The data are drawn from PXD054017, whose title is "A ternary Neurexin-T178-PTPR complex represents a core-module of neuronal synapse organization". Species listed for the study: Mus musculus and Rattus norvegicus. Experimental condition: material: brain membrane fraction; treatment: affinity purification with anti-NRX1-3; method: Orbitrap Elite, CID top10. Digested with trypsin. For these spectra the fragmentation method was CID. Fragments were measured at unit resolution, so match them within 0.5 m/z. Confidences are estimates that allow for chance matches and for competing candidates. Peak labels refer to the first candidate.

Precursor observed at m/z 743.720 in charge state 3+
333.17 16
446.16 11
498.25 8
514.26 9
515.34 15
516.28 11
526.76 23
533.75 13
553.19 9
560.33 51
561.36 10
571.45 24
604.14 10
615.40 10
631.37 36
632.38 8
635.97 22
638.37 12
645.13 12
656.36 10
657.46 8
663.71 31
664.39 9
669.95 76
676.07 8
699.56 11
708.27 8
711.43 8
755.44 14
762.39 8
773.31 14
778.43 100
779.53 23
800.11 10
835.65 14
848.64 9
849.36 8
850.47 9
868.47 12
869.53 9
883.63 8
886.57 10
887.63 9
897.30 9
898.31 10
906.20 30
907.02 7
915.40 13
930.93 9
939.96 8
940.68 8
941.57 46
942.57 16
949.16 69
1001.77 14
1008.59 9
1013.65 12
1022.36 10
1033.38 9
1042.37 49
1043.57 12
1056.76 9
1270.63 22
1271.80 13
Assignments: {"333.17": "y2", "446.16": "y3", "560.33": "y4", "631.37": "y5", "778.43": "y6", "941.57": "y7", "1022.36": "y18(2+)", "773.31": "b8", "886.57": "b9", "645.13": "b13(2+)", "800.11": "b15(2+)", "835.65": "b16(2+)", "949.16": "b18(2+)", "906.20": "y16-H2O(2+)", "498.25": "b5-H2O", "656.36": "b7-H2O", "755.44": "b8-H2O", "868.47": "b9-H2O", "1270.63": "b13-H2O", "635.97": "b13-H2O(2+)", "883.63": "b17-H2O(2+)", "939.96": "b18-H2O(2+)", "1042.37": "b19(2+) or y8", "561.36": "y4 isotope", "632.38": "y5 isotope", "779.53": "y6 isotope", "942.57": "y7 isotope", "1271.80": "b13-H2O isotope"}
Candidate: VSTIDGTVITT[Formyl]ATYFANLWK - long shot; alternatively VSTIDGTVIT[Formyl]TATYFANLWK - long shot; alternatively VSTIDGTVITTAT[Formyl]YFANLWK - long shot
Observed mass: 2228.138 Da